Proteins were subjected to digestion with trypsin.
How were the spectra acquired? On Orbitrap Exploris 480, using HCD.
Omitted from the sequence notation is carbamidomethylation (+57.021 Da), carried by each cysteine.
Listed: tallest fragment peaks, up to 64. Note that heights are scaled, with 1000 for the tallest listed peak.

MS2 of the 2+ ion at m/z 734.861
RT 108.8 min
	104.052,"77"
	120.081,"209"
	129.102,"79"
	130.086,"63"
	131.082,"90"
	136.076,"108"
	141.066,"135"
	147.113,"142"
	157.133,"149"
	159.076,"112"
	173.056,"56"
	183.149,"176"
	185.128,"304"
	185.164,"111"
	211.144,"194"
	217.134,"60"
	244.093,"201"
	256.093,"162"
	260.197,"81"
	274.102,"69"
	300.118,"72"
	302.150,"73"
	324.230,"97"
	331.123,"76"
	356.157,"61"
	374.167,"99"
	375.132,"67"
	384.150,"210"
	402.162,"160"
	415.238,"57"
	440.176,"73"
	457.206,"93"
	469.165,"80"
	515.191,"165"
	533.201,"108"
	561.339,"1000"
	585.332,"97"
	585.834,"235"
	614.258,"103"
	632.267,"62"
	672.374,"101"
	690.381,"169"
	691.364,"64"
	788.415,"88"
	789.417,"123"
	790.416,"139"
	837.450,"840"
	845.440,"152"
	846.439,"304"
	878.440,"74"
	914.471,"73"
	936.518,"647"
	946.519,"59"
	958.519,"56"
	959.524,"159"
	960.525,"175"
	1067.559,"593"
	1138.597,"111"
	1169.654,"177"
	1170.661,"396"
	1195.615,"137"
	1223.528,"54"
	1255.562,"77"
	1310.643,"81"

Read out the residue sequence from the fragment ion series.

The neutral mass is 1467.707 Da for the 2+ precursor at m/z 734.861.

From a start of water plus a proton (19.018), the y ions read from the C-terminal end:
y1 147.113: +128.095 = K
y2 260.197: +113.084 = L/I
y 561.339: +301.142 = residues left unassigned
y 690.381: +129.042 = E
y 837.450: +147.069 = F
y 936.518: +99.068 = V
y 1067.559: +131.041 = M
y 1138.597: +71.038 = A
y 1195.615: +57.018 = G
y 1310.643: +115.028 = D
Taking the last y ion from MH+ leaves 158.07 = possibly A + S, or G + T (order not shown)

b ladder (N-terminus first), start = proton (1.007):
b2 159.076: +158.069 = possibly A + S, or G + T (order not shown)
b3 274.102: +115.026 = D
b4 331.123: +57.021 = G
b5 402.162: +71.039 = A
b6 533.201: +131.039 = M
b7 632.267: +99.066 = V

Partial sequence: <gap 158.069>DGAMVFE<gap 301.142>LK. Mass does not tell L from I, so L stands for either.

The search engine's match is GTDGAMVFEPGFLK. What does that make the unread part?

158.069: GT, 158.069 by calculation
301.142: PGF, 301.143 by calculation
Its calculated mass is 1467.707 Da, and the precursor gives 1467.707.

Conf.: 0.99
Peak identities: 561.339 is y5; 837.450 is y7; 936.518 is y8; 1067.559 is y9; 384.150 is b5-H2O; 120.081 is Imm-F; 244.093 is internal-DGA; 690.381 is y6; 515.191 is b6-H2O; 256.093 is b3-H2O; 402.162 is b5; 147.113 is y1; 1195.615 is y11; 141.066 is b2-H2O; 159.076 is b2; 1138.597 is y10; 533.201 is b6; 614.258 is b7-H2O; 672.374 is y6-H2O; 374.167 is a5; 131.082 is a2; 260.197 is y2; 1310.643 is y12; 129.102 is y1-H2O; 104.052 is Imm-M; 331.123 is b4; 302.150 is internal-AMV; 274.102 is b3; 375.132 is internal-DGAM; 130.086 is y1-NH3; 632.267 is b7; 173.056 is internal-DG
Apparently also in the isolation window: AILPLLGPGVTETGK (2+, m/z 733.43): 185.128 is b2; 691.364 is y7; 788.415 is y8; 845.440 is y9; 958.519 is y10